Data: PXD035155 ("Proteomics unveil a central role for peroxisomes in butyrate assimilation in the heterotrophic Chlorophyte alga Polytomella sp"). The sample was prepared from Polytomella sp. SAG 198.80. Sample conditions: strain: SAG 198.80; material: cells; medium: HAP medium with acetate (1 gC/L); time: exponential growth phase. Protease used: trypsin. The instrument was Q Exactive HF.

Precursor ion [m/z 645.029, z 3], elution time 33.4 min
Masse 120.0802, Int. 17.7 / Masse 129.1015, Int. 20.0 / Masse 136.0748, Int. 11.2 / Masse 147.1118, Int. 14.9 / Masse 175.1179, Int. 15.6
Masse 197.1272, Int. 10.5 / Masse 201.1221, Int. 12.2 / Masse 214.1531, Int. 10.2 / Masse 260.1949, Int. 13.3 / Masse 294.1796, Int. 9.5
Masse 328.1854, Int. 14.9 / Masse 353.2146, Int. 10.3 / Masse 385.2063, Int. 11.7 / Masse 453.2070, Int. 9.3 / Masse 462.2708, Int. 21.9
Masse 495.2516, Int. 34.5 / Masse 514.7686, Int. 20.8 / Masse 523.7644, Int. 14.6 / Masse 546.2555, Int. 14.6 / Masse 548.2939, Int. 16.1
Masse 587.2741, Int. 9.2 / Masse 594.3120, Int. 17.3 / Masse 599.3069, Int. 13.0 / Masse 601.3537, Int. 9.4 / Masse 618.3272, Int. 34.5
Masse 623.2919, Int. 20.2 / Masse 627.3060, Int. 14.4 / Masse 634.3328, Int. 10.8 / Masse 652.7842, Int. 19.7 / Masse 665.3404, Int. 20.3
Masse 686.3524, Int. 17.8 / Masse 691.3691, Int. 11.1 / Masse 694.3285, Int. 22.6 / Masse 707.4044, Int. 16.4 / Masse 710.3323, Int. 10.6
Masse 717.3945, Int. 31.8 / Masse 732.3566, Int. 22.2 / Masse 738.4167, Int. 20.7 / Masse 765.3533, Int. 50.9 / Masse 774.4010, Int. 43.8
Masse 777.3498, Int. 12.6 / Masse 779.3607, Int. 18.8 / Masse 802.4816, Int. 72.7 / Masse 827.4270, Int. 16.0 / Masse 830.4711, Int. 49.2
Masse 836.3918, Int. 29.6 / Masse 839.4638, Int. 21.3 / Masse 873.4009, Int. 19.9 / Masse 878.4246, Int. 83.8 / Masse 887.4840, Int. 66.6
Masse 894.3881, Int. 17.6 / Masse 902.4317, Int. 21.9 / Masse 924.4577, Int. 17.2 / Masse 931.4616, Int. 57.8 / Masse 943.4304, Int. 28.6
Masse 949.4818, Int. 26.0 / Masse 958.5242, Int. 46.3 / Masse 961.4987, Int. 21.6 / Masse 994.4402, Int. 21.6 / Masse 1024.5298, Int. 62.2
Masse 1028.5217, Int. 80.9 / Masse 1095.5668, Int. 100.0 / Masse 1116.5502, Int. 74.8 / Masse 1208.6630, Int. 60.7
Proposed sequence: QLGVDVLIAGQTHQAAALK, 90%
Modifications: none; Calculated mass: 1932.0793 Da; Bonds covered: 7 of 18; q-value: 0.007; From protein: Vacuolar protein sorting-associated protein 29 (PPAR00522_LOCUS4067, A0A7S0Y9F8); Position in protein: 105-123; Neutral mass: 1932.065 Da; Order taken from the database: Q1-L7, A9-Q11, Q14-A17
Peak annotations: 147.1118 y(1); 260.1949 y(2); 601.3537 y(6); 738.4167 y(7); 839.4638 y(8); 1095.5668 y(11); 548.2939 y(11)++; 1208.6630 y(12); 129.1015 y(1)-H2O; 495.2516 b(5)-H2O; 594.3120 b(6)-H2O; 707.4044 b(7)-H2O; 214.1531 a(2)